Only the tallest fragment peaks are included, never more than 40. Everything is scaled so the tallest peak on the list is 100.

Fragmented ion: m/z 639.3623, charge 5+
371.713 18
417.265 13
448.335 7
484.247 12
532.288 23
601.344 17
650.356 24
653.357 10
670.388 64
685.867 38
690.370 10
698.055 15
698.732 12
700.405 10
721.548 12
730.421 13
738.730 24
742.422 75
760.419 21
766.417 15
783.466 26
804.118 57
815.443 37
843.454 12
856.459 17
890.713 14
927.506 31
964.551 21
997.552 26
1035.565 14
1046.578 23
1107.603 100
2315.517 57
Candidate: ATGKIAQIPVSEAYLGRVINALANPIDGRGK
Certainty: probable
Mods: none
Precursor mass error: -0.9 ppm
Intensity explained: 53%
Bonds covered: 8 of 30
Species: Arabidopsis thaliana
Precursor neutral mass: 3191.775 Da
Order not shown by the fragments: A1-Q7, P9-V10, S11-L22, P25-I26, G28-K31
Interpreted peaks: y7++ (371.71), y4 (417.27), y5 (532.29), b7-NH3 (653.36), b7 (670.39), y21+++ (738.73), y7 (742.42), b8 (783.47), y23+++ (804.12), y8 (856.46), y9 (927.51), y21++ (1107.60)

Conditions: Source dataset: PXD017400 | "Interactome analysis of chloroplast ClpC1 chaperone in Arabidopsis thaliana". The sample was sourced from Arabidopsis thaliana. Sample conditions: material: rosette leaf, StrepTactin affinity eluate. Digestion was done with trypsin. Mass spectrometer: Q Exactive.